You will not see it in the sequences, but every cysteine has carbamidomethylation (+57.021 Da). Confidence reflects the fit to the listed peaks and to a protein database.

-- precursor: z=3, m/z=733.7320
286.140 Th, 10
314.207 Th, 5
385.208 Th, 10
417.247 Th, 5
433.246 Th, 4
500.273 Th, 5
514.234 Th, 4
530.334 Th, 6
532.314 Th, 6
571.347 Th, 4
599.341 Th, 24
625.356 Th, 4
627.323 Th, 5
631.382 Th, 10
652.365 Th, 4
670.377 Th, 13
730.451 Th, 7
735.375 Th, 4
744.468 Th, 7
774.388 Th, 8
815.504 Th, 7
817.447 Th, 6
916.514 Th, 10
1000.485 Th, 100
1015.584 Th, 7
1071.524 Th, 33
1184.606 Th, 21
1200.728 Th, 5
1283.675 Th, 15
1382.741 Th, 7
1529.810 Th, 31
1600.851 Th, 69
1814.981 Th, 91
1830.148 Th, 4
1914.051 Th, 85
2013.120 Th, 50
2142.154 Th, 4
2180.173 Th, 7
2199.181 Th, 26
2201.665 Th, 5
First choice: GEVVK[hydroxyisobutyryl]AFVVLAPEFLSHDR
ID confidence: highly likely
Could also be: nothing close
Mods: hydroxyisobutyrylation on K5
Elemental formula: C102H159N25O29
Mass error: +0.3 ppm
Bond coverage: 14 of 18
Protein: Acyl-coenzyme A synthetase ACSM2, mitochondrial (Acsm2, Q8K0L3)
Residues: 503-521
Observed mass: 2198.174 Da
Stretches of unproven order: P12-E13, S16-R19
Fragment assignments:
286.140 b3
314.207 VK[hydroxyisobutyryl] internal
385.208 b4
417.247 AFVV internal
433.246 K[hydroxyisobutyryl]AF internal
514.234 y4
532.314 VK[hydroxyisobutyryl]AF internal
571.347 a5
599.341 b5
627.323 y5
652.365 b6-H2O
670.377 b6
774.388 y6
817.447 b7
916.514 b8
1000.485 y8
1015.584 b9
1071.524 y9
1184.606 y10
1283.675 y11
1382.741 y12
1529.810 y13
1600.851 y14
1814.981 y15
1914.051 y16
2013.120 y17
2142.154 y18
2199.181 prec

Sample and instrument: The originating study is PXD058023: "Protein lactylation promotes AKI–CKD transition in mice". Taxon: Mus musculus. Recorded for this sample: material: kidney. The proteins had been digested by trypsin. MS instrument: timsTOF Pro. These are deconvoluted peaks, so an ion of higher charge, the precursor included, can appear at its 1+ m/z.